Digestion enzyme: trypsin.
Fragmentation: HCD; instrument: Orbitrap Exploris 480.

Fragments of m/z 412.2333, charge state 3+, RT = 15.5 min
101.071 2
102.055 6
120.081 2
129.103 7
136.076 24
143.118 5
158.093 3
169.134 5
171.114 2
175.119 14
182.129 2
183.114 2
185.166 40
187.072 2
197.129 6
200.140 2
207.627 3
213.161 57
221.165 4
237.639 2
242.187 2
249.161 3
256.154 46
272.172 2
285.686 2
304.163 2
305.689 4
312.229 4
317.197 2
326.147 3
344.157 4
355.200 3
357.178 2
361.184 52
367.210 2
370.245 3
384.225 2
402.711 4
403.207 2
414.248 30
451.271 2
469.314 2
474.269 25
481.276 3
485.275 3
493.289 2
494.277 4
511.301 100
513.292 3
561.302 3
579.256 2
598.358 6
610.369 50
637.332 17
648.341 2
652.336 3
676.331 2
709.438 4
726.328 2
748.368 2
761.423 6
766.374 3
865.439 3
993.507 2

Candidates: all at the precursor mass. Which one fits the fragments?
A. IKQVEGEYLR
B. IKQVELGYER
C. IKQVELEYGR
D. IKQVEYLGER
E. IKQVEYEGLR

D (IKQVEYLGER). Matched b and y fragment ions: 11 for A, 11 for B, 10 for C, 15 for D and 13 for E.

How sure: high
Peak identities: [(175.119, "y1"), (304.163, "y2"), (361.184, "y3"), (474.269, "y4"), (237.639, "y4 2+"), (637.332, "y5"), (766.374, "y6"), (865.439, "y7"), (993.507, "y8"), (561.302, "y9 2+"), (242.187, "b2"), (370.245, "b3"), (469.314, "b4"), (598.358, "b5"), (761.423, "b6"), (158.093, "y1-NH3"), (344.157, "y3-NH3"), (748.368, "y6-H2O"), (357.178, "int(QVE)"), (485.275, "int(KQVE)"), (101.071, "immonium Q"), (102.055, "immonium E"), (136.076, "immonium Y")]
Probable co-eluting peptide: LVVPPAAR [z=2] - b2 213.161, b3 312.229, y3 317.197, y4 414.248, y5 511.301, y6 610.369, y7 709.438